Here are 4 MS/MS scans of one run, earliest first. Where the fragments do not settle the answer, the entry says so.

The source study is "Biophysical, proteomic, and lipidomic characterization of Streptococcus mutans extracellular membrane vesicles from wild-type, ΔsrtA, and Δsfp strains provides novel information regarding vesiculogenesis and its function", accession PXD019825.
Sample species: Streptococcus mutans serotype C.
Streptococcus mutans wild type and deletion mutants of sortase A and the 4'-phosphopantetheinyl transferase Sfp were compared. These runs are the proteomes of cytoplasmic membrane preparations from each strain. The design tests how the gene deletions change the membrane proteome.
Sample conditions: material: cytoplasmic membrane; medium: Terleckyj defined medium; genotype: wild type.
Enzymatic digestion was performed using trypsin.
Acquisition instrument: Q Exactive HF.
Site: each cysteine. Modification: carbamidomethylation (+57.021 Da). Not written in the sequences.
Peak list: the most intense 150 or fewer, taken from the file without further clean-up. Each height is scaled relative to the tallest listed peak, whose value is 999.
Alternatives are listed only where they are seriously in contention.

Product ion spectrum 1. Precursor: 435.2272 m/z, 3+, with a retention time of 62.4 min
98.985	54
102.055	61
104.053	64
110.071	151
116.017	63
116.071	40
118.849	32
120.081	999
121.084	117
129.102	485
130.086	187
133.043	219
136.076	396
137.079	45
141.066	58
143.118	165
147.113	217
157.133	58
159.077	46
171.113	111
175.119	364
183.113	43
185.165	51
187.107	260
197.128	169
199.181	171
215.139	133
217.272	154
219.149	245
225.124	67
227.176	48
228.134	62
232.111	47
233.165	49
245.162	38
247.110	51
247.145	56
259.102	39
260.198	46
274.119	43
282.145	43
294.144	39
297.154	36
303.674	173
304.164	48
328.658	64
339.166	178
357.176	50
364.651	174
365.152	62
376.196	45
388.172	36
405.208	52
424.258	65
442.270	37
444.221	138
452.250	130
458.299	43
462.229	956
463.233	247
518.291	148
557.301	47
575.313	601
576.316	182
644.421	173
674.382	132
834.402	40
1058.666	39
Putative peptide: ELGGLCVIGTER [99%]
Modified residues: only the fixed ones | From protein: Protein translocase subunit SecA (secA, Q8DSF0) | Taxon: Streptococcus mutans
Matched peaks:
mz,ion
462.229,y(4)+
575.313,y(5)+
175.119,y(1)+
463.233,y(4)+ isotope
133.043,Imm-C(cam)
576.316,y(5)+ isotope
339.166,b(4)-H2O+
444.221,y(4)-H2O+
215.139,a(2)+
674.382,y(6)+
452.250,b(5)-H2O+
225.124,b(2)-H2O+
228.134,LGG internal
102.055,a(1)+
405.208,y(3)+
357.176,b(4)+
304.164,y(2)+
557.301,y(5)-H2O+
282.145,b(3)-H2O+

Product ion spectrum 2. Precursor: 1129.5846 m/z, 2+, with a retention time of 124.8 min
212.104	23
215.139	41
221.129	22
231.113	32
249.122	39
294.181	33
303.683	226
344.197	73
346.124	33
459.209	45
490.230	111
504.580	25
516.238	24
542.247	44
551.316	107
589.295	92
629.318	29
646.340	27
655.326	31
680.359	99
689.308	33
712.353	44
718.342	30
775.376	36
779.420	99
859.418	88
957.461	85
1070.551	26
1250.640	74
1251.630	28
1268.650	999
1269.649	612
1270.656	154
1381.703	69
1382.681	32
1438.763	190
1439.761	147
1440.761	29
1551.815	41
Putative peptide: FTITDELGIPTYQVEGSIFK [90%]
Modified residues: none | From protein: LURP-one-related family protein (IGS65_004745, A0AAX1K5X8) | Taxon: Streptococcus mutans
Matched peaks:
mz,ion
1268.650,y(11)+
1269.649,y(11)+ isotope
1438.763,y(13)+
1270.656,y(11)+ 2nd isotope
1439.761,y(13)+ isotope
490.230,PTYQ internal
551.316,y(5)+
680.359,y(6)+
779.420,y(7)+
589.295,PTYQV internal
859.418,b(8)-H2O+
1250.640,y(11)-H2O+
344.197,b(3)-H2O+
459.209,ITDE internal
215.139,TI internal
1551.815,y(14)+
249.122,b(2)+
689.308,b(6)-H2O+
346.124,TDE internal
294.181,y(2)+
231.113,b(2)-H2O+
718.342,PTYQVE internal
1440.761,y(13)+ 2nd isotope
1070.551,y(9)+
221.129,a(2)+

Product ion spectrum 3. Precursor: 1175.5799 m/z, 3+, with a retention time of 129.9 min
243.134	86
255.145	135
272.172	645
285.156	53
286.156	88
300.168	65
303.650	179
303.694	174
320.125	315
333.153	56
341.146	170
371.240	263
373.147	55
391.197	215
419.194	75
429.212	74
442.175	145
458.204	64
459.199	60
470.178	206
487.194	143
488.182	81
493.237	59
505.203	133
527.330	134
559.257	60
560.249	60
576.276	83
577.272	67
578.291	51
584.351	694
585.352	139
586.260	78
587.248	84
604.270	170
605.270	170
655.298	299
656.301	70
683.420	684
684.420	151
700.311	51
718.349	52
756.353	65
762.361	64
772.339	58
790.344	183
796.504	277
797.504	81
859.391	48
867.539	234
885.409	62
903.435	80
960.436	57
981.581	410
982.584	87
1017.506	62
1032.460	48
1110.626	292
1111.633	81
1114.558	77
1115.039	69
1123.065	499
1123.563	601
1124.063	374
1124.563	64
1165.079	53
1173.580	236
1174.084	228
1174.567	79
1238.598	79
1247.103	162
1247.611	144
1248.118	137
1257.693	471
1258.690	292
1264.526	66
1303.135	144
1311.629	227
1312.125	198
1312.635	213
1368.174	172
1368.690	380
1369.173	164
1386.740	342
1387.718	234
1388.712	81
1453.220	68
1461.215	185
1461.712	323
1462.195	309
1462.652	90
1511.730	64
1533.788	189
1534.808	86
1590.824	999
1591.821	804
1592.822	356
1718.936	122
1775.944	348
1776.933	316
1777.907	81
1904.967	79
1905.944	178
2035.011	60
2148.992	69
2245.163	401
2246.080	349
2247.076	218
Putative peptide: GQFGDVWIEFTPNEEGKGFEFENAIVGGVVPR [99%]
Modified residues: none | From protein: Elongation factor G (fusA, Q8DVV4) | Taxon: Streptococcus mutans
Matched peaks:
mz,ion
1590.824,y(15)+
1591.821,y(15)+ isotope
584.351,y(6)+
683.420,y(7)+
272.172,y(2)+
1123.563,y(21)++ isotope
1123.065,y(21)++
1257.693,y(12)+
981.581,y(10)+
1124.063,y(21)++ 2nd isotope
1592.822,y(15)+ 2nd isotope
1775.944,y(17)+
1386.740,y(13)+
1461.712,y(26)++ isotope
1776.933,y(17)+ isotope
320.125,FGD internal
1462.195,b(26)-H2O++
1110.626,y(11)+
1258.690,y(12)+ isotope
796.504,y(8)+
371.240,y(3)+
1173.580,y(22)++
867.539,y(9)+
1174.084,y(22)++ isotope
1311.629,y(24)++
1312.635,y(24)++ 2nd isotope
1312.125,y(24)++ isotope
1533.788,y(14)+
1461.215,y(26)++
790.344,b(7)+
1368.174,y(25)++
604.270,b(6)+
341.146,PNE internal
1247.103,y(23)++
684.420,y(7)+ isotope
1247.611,y(23)++ isotope
1303.135,y(24)-NH3++
487.194,b(5)-H2O+
585.352,y(6)+ isotope
1248.118,y(23)++ 2nd isotope
255.145,y(2)-NH3+
527.330,y(5)+
505.203,b(5)+
1718.936,y(16)+
1462.652,b(26)-NH3++
286.156,VW internal
982.584,y(10)+ isotope
243.134,IE internal
587.248,b(6)-NH3+
576.276,a(6)+
488.182,b(5)-NH3+
1111.633,y(11)+ isotope
797.504,y(8)+ isotope
903.435,b(8)+
1238.598,y(23)-NH3++
1904.967,y(18)+
586.260,b(6)-H2O+
1114.558,y(21)-NH3++
419.194,FGDV internal
429.212,WIE internal
300.168,WI internal
1124.563,y(21)++ 3rd isotope
458.204,GDVW internal
1017.506,y(19)++
885.409,b(8)-H2O+
772.339,b(7)-H2O+
333.153,b(3)+
373.147,b(4)-NH3+
1165.079,y(22)-NH3++
1032.460,b(9)+

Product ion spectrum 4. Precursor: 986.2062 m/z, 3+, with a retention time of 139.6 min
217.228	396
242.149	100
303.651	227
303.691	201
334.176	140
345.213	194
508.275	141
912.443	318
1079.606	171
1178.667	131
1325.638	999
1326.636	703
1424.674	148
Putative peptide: VAGSIEIAAPLGVLAGIVPTTNPTSTTMFK [60%] or something else [40%]
Matched peaks:
mz,ion
1325.638,y(12)+
1326.636,y(12)+ isotope
912.443,y(8)+
1079.606,b(12)+
1178.667,b(13)+
242.149,LAG internal